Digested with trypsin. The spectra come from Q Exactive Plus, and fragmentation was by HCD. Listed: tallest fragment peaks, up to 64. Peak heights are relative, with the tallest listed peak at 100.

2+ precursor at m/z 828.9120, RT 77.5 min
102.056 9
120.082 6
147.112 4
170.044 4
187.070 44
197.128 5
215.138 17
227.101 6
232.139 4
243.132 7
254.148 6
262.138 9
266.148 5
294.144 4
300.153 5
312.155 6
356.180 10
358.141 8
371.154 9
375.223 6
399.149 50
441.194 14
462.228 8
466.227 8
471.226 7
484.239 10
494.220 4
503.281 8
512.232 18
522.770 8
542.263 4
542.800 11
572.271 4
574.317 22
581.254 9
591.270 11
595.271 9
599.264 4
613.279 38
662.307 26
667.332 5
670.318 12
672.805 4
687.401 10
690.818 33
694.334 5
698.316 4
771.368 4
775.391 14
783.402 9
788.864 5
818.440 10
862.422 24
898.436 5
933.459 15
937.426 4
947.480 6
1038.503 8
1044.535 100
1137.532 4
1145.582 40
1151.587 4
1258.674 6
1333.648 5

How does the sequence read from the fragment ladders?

From precursor m/z 828.9120 and charge 2+, the neutral mass comes to 1655.809 Da.

y series, read from the C-terminus, beginning at water plus a proton (19.018):
y1 147.112: +128.094 = K
y2 262.138: +115.026 = D
y3 375.223: +113.085 = L/I
y4 503.281: +128.058 = Q
y5 574.317: +71.036 = A
y6 687.401: +113.084 = L/I
y7 818.440: +131.039 = M
y8 947.480: +129.040 = E
y9 1044.535: +97.055 = P
y10 1145.582: +101.047 = T
y11 1258.674: +113.092 = L/I
Subtracting the last y ion from MH+: 398.14 = an unread stretch

b series, read from the N-terminus, beginning at a proton (1.007):
b? 399.149: +398.142 = an unread stretch
b? 512.232: +113.083 = L/I
b? 613.279: +101.047 = T

Partial sequence: [gap 398.142]LTPEMLAQLDK. Any L could be I.

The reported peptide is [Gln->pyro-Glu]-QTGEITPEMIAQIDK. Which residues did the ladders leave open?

- [Gln->pyro-Glu]-QTGE: calculated 398.144, observed 398.142
The peptide's calculated mass is 1655.808 Da.

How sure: confident, 99%
Ions assigned:
y1	147.112
y2	262.138
y3	375.223
y4	503.281
y5	574.317
y6	687.401
y7	818.440
y8	947.480
y9	1044.535
y9²⁺	522.770
y10	1145.582
y11	1258.674
b4	399.149
b5	512.232
b6	613.279
b5-H2O	494.220
b6-H2O	595.271
a4	371.154
a5	484.239
GE internal	187.070
IT-H2O internal	197.128
IT internal	215.138
PE internal	227.101
EI internal	243.132
GEI internal	300.153
PEM internal	358.141
PEMI internal	471.226
PEMIA internal	542.263
PEMIAQ internal	670.318